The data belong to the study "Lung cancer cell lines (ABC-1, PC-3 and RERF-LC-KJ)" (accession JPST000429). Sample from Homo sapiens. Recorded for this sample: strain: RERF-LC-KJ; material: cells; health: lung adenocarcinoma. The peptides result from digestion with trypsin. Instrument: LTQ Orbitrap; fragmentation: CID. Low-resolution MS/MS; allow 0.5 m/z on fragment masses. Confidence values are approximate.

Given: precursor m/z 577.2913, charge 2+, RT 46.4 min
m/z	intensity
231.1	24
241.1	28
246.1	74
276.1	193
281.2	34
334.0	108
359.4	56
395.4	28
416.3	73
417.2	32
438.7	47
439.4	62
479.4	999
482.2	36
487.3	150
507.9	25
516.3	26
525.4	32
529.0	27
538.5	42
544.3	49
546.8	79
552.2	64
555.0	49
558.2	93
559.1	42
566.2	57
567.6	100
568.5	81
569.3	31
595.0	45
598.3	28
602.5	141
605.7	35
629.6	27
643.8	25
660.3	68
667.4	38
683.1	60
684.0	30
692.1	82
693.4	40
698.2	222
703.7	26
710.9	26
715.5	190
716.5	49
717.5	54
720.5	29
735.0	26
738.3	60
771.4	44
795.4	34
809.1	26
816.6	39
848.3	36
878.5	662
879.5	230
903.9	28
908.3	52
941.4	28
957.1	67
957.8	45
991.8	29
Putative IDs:
1) TC[+71.0371]YLDAGLAR (90%)
Species: Homo sapiens
Neutral mass: 1152.568 Da
Assigned peaks:
231.1	24	none
241.1	28	none
246.1	74	y2
276.1	193	b2
281.2	34	none
334.0	108	none
359.4	56	y3
395.4	28	none
416.3	73	y4
417.2	32	none
438.7	47	none
439.4	62	none
479.4	999	none
482.2	36	none
487.3	150	y5
507.9	25	none
516.3	26	none
525.4	32	none
529.0	27	none
538.5	42	none
544.3	49	none
546.8	79	none
552.2	64	b4
555.0	49	none
558.2	93	none
559.1	42	none
566.2	57	none
567.6	100	none
568.5	81	none
569.3	31	none
595.0	45	none
598.3	28	none
602.5	141	y6
605.7	35	none
629.6	27	none
643.8	25	none
660.3	68	none
667.4	38	b5
683.1	60	none
684.0	30	none
692.1	82	none
693.4	40	none
698.2	222	none
703.7	26	none
710.9	26	none
715.5	190	y7
716.5	49	y7 iso1
717.5	54	none
720.5	29	b6-18
735.0	26	none
738.3	60	b6
771.4	44	none
795.4	34	b7
809.1	26	none
816.6	39	none
848.3	36	none
878.5	662	y8
879.5	230	y8 iso1
903.9	28	none
908.3	52	b8
941.4	28	none
957.1	67	none
957.8	45	none
991.8	29	none